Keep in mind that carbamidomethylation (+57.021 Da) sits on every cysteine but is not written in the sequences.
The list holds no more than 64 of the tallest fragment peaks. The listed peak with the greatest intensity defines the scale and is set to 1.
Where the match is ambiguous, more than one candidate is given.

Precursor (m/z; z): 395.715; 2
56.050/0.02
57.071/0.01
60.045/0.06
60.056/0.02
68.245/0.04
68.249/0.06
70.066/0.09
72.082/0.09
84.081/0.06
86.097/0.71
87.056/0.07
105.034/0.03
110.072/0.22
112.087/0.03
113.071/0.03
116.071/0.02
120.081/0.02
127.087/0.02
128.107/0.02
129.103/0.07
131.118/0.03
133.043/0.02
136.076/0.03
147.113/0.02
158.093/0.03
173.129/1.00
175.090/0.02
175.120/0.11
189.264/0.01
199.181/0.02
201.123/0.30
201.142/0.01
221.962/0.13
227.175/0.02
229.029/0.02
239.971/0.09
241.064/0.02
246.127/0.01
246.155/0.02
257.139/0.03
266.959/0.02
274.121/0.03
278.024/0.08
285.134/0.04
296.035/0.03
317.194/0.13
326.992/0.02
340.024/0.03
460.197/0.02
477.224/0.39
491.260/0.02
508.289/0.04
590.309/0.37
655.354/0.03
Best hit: SLLCAAR (prob. 99%)
Mods: only the fixed ones
Formula: C32H59N11O10S
Calculated monoisotopic mass: 789.4167 Da
Measured neutral mass: 789.415 Da
Order not shown by the fragments: S1-L2
Assignments:
m/z 175.120: y1 +R
m/z 246.155: y2 +A
m/z 317.194: y3 +A
m/z 477.224: y4 +C
m/z 590.309: y5 +L
m/z 201.123: b2 +SL
m/z 158.093: y1-NH3
m/z 460.197: y4-NH3
m/z 60.045: a1
m/z 173.129: a2
m/z 199.181: LL-CO internal
m/z 227.175: LL internal
m/z 246.127: LC-CO internal
m/z 274.121: LC internal
m/z 86.097: Imm-L/I
m/z 112.087: Imm-R-NH3
m/z 133.043: Imm-C(cam)

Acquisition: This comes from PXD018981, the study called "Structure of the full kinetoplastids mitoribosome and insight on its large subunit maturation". The study's record names Leishmania tarentolae and Trypanosoma cruzi cruzi. Spectra were acquired on Q Exactive.